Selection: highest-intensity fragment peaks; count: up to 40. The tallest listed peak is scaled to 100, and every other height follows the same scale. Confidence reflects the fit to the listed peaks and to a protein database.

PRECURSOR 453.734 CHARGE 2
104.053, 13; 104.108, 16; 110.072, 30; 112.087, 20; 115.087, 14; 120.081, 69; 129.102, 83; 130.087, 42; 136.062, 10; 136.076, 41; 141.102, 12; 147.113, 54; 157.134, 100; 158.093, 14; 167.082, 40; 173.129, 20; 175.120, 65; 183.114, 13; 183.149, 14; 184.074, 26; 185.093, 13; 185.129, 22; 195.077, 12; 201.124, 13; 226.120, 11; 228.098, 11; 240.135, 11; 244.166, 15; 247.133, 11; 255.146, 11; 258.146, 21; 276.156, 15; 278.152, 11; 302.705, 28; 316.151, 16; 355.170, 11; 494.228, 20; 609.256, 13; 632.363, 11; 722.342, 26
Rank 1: AILDSMEK (prob. 98%)
Bonds covered: 5 of 7
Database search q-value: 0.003
From protein: Isocitrate dehydrogenase [NAD] subunit 1, mitochondrial (tca-6, Q7SFV4)
Neutral mass: 905.453 Da
Order not fixed by the main ion series: A1-I2, S5-M6
Annotated peaks: 104.053 -> M immonium, 129.102 -> y1-H2O, 130.087 -> y1-NH3, 147.113 -> y1, 157.134 -> a2, 185.129 -> b2, 258.146 -> y2-H2O, 276.156 -> y2, 316.151 -> int. LDS, 494.228 -> y4, 609.256 -> y5, 722.342 -> y6

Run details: Derived from Neurospora crassa. The sample: strain: FGSC 2489; genotype: wild type; medium: Vogel's salts, pre-grown on 2% sucrose; treatment: glucomannodextrins; dose: 2 mM; time: 2 minute; extract: IMAC phosphopeptide enrichment. Cleaved with trypsin. Acquisition instrument: Q Exactive.